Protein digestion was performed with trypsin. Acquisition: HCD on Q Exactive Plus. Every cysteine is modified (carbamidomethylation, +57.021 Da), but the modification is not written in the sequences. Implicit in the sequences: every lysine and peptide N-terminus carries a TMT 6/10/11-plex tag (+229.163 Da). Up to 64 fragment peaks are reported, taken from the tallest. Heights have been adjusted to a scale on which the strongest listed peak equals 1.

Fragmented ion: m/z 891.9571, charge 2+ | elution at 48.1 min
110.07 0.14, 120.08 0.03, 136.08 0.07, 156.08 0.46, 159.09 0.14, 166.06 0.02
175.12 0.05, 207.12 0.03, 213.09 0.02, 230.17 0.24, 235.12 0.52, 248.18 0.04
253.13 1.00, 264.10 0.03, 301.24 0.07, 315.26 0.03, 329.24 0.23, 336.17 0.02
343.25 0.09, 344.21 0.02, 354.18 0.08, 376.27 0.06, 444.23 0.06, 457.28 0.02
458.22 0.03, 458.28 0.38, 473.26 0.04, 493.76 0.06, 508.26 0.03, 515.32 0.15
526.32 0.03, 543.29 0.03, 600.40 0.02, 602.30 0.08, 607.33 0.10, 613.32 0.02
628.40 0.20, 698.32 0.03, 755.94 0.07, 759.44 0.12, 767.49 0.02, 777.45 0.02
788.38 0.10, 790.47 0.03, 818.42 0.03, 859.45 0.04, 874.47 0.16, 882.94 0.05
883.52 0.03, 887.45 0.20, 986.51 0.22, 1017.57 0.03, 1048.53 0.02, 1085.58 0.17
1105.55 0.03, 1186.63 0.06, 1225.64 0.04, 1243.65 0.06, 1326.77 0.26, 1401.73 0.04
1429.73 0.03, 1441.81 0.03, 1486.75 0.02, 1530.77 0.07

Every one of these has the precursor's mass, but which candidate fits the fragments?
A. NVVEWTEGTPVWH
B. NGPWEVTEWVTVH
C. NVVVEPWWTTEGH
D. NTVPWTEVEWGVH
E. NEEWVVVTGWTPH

E

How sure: firm
Ion assignments: H immonium = 110.07, y1 = 156.08, W immonium = 159.09, tag ion = 230.17, y2-H2O = 235.12, y2 = 253.13, y3-H2O = 336.17, b1 = 344.21, y3 = 354.18, VTGW internal = 444.23, b2 = 473.26, b3 = 602.30, y6 = 698.32, b4 = 788.38, a5 = 859.45, precursor-H2O(2+) = 882.94, b5 = 887.45, b6 = 986.51, b7 = 1085.58, b8 = 1186.63, b9-H2O = 1225.64, b9 = 1243.65, b10 = 1429.73, b11 = 1530.77